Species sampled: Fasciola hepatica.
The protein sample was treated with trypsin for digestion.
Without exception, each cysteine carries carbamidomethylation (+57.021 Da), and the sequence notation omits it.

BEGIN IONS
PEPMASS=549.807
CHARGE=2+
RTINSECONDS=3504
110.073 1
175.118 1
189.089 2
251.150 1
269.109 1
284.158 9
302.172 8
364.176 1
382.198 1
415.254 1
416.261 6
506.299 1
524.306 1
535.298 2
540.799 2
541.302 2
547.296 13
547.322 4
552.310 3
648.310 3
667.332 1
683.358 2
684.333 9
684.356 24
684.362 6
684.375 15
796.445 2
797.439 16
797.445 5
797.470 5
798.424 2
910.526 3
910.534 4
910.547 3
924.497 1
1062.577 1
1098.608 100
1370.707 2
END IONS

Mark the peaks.
* 110.07 = imm H
* 175.12 = y1
* 189.09 = b2
* 284.16 = b3-H2O
* 302.17 = b3
* 415.25 = b4
* 416.26 = y3
* 506.30 = y8++
* 540.80 = p-H2O++
* 541.30 = p-NH3++
* 547.30 = y4
* 552.31 = b5
* 667.33 = y5-NH3
* 683.36 = b6
* 684.36 = y5
* 796.45 = b7
* 797.45 = y6
* 910.53 = y7
* 924.50 = b8
* 1098.61 = p

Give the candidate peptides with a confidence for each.
STIIHMLQR (0.99)

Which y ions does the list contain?
y1, y3, y4, y5, y6, y7 and y8.

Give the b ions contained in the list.
b2, b3, b4, b5, b6, b7 and b8.

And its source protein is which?
Multidrug resistance protein 2 (D915_007347, A0A4E0RJS6), residues 399 to 407.